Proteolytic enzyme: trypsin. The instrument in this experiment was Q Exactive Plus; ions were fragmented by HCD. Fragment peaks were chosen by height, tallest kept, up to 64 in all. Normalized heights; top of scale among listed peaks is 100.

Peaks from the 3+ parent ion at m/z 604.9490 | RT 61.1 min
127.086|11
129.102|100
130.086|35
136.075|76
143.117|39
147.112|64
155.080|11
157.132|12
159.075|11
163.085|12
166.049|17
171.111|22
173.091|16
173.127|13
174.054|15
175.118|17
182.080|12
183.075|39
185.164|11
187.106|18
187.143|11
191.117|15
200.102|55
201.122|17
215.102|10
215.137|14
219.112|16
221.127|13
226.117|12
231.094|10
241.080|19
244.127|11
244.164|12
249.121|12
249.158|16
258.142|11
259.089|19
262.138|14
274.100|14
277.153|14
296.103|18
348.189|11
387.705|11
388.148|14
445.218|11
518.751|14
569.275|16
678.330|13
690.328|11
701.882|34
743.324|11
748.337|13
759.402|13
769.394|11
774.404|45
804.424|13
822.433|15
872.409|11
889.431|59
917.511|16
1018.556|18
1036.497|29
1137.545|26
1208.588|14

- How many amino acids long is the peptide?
  15 residues long.

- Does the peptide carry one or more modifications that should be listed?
  Modifications to report: none.

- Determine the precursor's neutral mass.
  1811.825 Da, from (m/z − 1.00728) × 3.

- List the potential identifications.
  AQEEFATFDQERVDK [99%]

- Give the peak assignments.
  * 129.10 = y1-H2O
* 147.11 = y1
* 889.43 = y7
* 200.10 = b2
* 774.40 = y6
* 183.08 = b2-NH3
* 130.09 = y1-NH3
* 1036.50 = y8
* 1137.55 = y9
* 569.28 = y9^2+
* 518.75 = y8^2+
* 1208.59 = y10
* 262.14 = y2
* 678.33 = y11^2+
* 387.71 = y6^2+
* 445.22 = y7^2+
* 244.13 = y2-H2O
* 872.41 = y7-NH3

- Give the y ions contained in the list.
  y1, y2, y6, y7, y8, y9, y10 and y11.

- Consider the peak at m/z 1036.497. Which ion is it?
  The peak at m/z 1036.497 belongs to y8, i.e. the last 8 residues (FDQERVDK), charge 1+.